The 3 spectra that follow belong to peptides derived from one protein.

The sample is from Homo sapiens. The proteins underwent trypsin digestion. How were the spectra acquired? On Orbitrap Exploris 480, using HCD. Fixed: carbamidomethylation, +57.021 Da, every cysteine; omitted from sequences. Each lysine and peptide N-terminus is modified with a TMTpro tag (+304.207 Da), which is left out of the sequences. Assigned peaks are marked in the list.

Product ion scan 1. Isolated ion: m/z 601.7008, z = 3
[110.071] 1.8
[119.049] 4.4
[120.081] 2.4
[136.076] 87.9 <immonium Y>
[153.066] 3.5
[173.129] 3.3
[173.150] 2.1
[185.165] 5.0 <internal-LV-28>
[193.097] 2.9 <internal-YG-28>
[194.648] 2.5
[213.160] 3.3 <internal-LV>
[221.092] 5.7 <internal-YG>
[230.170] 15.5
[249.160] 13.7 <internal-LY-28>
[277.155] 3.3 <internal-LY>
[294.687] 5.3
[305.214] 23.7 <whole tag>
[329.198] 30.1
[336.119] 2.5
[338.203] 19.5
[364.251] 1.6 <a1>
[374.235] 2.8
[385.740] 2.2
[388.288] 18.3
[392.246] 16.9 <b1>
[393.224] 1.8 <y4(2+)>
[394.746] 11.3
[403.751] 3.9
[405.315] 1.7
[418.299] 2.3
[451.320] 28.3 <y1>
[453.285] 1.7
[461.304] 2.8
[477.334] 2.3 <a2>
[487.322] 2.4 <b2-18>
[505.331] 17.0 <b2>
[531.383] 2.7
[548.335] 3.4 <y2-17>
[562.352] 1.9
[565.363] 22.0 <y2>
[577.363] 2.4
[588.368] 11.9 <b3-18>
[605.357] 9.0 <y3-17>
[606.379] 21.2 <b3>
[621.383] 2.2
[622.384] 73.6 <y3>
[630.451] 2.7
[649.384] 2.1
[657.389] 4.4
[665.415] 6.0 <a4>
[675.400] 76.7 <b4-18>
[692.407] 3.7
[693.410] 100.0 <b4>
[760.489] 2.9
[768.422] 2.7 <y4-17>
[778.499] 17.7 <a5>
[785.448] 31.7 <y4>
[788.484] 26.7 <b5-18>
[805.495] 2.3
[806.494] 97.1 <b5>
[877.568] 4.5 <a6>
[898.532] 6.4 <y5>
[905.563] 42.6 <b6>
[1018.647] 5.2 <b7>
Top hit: SLTSLVLYGNK
Assignment confidence: very high

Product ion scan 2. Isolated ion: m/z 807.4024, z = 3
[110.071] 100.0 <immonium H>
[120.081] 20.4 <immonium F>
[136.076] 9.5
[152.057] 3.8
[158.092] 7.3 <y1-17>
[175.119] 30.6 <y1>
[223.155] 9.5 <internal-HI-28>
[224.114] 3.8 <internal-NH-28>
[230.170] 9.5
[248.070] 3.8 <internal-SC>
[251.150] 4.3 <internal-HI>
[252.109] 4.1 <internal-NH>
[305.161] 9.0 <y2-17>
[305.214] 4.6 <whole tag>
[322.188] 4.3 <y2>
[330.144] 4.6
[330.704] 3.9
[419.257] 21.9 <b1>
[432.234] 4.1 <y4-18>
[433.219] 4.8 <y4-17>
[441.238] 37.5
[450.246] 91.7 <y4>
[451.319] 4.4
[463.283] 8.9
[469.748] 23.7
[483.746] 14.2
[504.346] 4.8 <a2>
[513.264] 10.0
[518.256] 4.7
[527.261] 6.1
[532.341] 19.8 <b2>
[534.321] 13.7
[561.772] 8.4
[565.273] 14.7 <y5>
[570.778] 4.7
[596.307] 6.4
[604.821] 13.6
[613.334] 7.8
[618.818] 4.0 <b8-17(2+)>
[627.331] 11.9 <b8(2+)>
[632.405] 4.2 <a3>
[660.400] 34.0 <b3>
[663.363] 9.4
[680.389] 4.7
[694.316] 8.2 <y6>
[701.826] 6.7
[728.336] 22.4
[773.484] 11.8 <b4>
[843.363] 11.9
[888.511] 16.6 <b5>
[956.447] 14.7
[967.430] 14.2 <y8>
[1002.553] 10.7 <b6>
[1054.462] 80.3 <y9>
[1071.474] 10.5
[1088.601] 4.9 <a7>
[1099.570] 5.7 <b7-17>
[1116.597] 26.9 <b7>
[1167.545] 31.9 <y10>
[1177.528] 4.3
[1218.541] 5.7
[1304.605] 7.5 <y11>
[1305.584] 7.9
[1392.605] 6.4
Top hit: NLQLDNNHISCIEDGAFR
Assignment confidence: very high

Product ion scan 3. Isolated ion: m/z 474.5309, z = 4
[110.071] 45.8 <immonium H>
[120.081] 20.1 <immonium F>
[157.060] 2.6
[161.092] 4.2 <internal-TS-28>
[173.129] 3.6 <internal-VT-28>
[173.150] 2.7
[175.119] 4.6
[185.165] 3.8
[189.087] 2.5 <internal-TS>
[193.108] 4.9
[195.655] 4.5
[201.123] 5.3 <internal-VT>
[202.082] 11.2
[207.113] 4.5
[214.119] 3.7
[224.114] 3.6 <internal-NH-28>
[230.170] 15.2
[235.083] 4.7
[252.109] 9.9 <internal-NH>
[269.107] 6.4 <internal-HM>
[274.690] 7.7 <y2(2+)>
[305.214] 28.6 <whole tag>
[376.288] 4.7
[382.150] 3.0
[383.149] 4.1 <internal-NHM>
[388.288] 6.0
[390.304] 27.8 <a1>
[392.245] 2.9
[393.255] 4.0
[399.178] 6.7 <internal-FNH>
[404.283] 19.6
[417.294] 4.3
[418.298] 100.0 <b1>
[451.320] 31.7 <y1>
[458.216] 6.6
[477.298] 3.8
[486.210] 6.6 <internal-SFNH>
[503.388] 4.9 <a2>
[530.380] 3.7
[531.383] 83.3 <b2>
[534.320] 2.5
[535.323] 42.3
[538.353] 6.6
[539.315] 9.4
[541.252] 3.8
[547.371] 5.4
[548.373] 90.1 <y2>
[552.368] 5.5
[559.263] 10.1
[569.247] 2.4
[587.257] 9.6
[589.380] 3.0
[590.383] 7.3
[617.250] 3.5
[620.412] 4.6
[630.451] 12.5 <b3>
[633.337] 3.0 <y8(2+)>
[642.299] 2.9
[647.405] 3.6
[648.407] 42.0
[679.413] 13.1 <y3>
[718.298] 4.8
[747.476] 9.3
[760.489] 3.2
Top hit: ILVTSFNHMPK
Assignment confidence: very high

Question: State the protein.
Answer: Slit homolog 3 protein (SLIT3, O75094).